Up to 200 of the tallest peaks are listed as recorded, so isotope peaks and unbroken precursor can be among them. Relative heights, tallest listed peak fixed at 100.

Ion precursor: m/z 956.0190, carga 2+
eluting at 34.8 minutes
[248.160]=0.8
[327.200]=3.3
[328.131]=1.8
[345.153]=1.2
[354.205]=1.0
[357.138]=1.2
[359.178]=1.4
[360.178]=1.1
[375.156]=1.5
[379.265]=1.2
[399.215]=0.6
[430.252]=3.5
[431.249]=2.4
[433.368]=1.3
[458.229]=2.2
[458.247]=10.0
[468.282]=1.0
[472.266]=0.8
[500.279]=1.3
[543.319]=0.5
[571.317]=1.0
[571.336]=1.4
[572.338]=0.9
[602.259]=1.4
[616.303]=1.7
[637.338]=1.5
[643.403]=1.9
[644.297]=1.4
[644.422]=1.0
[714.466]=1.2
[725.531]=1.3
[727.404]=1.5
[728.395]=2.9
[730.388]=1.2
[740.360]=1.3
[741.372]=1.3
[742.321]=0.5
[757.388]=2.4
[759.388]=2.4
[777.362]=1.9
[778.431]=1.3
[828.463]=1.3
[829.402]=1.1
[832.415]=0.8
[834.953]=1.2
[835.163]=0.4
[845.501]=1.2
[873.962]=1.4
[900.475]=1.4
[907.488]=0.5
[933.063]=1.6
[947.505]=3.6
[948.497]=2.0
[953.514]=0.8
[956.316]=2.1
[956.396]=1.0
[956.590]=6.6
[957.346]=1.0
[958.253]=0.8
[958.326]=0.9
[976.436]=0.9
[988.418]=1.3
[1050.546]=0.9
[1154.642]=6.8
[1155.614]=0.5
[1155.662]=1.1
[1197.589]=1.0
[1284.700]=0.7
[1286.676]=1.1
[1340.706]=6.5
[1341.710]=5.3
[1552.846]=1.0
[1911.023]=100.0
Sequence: IMNVIGEPVDEAGPIKTK [90%]
Molecular formula: C84H143N21O27S
Calculated mass: 1910.0183 Da
Precursor mass error: +2.7 ppm
Backbone bonds with an ion: 8 of 17
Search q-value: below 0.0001
Source protein: ATP synthase subunit beta (atpD, Q57B88)
Location: 137-154
Stretches of unproven order: I1-N3, G6-E7, P8-V9, D10-E11, G13-K16, T17-K18
Fragment matches: [(1911.023, "p"), (458.247, "b4"), (1154.642, "y11"), (1340.706, "y13"), (1341.710, "y13 M+1"), (947.505, "p-17^2"), (430.252, "a4"), (327.200, "int(NVI)"), (757.388, "b7"), (643.403, "y6"), (727.404, "y14^2"), (571.336, "b5"), (873.962, "b17-18^2"), (359.178, "b3"), (740.360, "b7-17"), (1552.846, "y15"), (1197.589, "b11"), (572.338, "b5 M+1"), (1050.546, "b10-18"), (953.514, "b9"), (248.160, "y2")]

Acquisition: Organism(s): Brucella abortus. Experimental condition: material: cell lysate; extract: Strep-tag affinity pull-down of MpcA (MagStrep XT beads). Proteins were digested with trypsin. Spectrometer: timsTOF Pro.